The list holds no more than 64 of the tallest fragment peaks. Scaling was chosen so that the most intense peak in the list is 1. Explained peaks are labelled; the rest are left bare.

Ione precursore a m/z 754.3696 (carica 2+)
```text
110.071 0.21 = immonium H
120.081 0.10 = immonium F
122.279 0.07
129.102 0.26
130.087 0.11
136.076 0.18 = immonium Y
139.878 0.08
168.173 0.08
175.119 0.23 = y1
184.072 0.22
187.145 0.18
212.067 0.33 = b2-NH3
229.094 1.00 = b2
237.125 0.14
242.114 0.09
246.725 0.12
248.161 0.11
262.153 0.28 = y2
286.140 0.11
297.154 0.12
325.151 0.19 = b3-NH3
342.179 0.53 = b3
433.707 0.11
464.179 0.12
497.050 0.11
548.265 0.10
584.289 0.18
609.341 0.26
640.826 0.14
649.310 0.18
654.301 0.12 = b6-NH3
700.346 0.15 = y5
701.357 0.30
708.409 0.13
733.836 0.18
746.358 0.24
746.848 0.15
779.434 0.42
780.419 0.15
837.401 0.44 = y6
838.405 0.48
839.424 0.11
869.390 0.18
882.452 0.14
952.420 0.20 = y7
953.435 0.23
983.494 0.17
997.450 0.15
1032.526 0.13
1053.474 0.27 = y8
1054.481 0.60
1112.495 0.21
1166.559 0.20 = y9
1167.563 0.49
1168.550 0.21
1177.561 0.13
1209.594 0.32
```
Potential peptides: {"NNILTDHFQYSR": "99%"}
Modified residues: none | Molecular formula: C66H98N20O21 | Theoretical neutral mass: 1506.7215 Da | Mass error: +2.1 ppm | Explained intensity: 36% | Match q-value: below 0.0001 | From protein: Solute carrier family 35 member E1 (SLC35E1, Q96K37) | Protein's organism: Homo sapiens | Measured neutral mass: 1506.725 Da | Order taken from the database: F8-Y10

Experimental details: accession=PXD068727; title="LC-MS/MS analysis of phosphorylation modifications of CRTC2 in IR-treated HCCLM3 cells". Taxonomy: Homo sapiens. Enzyme: trypsin. Which instrument and fragmentation? Orbitrap Eclipse and HCD.